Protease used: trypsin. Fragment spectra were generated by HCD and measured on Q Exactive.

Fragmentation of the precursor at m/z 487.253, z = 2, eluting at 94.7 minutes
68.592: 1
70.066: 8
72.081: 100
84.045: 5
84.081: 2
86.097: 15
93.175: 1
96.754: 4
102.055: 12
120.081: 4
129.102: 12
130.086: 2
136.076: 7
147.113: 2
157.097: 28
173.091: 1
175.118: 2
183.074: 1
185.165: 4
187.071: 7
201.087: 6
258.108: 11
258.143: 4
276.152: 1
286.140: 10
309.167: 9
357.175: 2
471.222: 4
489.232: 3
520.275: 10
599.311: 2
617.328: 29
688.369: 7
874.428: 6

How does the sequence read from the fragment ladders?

From precursor m/z 487.253 and charge 2+, the neutral mass comes to 972.491 Da.

Starting from water plus a proton (19.018), the y series reads from the C-terminus:
y1 147.113: +128.095 = K
y2 276.152: +129.039 = E
y4 520.275: +244.123 = a gap consistent with F + P, or L/I + M
y5 617.328: +97.053 = P
y6 688.369: +71.041 = A
y8 874.428: +186.059 = a gap consistent with A + D, or E + G
Beyond the last y ion, up to the whole peptide (MH+): 99.07 = V

The b ladder begins at 1.007 (a proton) and is read from the N-terminus:
b 157.097: +156.090 = a gap consistent with R, or G + V
b 286.140: +129.043 = E
b 357.175: +71.035 = A

b 157.097 plus y 874.428 differs from the neutral mass plus two protons by 57.02 = G

That gives VGEAP(244.123 Da)EK; these steps do not settle the rest.

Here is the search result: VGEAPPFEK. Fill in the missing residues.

Gap 244.123 -> PF (244.121)
Total: 972.492 Da calculated, 972.491 Da from the precursor.

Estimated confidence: confident, 99%
Peak annotations: 70.066 is Imm-P, 72.081 is Imm-V, 84.045 is Imm-E-H2O, 84.081 is Imm-K-NH3, 102.055 is Imm-E, 120.081 is Imm-F, 129.102 is a2, 130.086 is y1-NH3, 147.113 is y1, 157.097 is b2, 173.091 is internal EA-CO, 183.074 is internal EA-H2O, 187.071 is internal GE, 201.087 is internal EA, 258.108 is internal GEA, 258.143 is a3, 276.152 is y2, 286.140 is b3, 309.167 is y5++, 357.175 is b4, 471.222 is internal PPFE, 520.275 is y4, 599.311 is y5-H2O, 617.328 is y5, 688.369 is y6, 874.428 is y8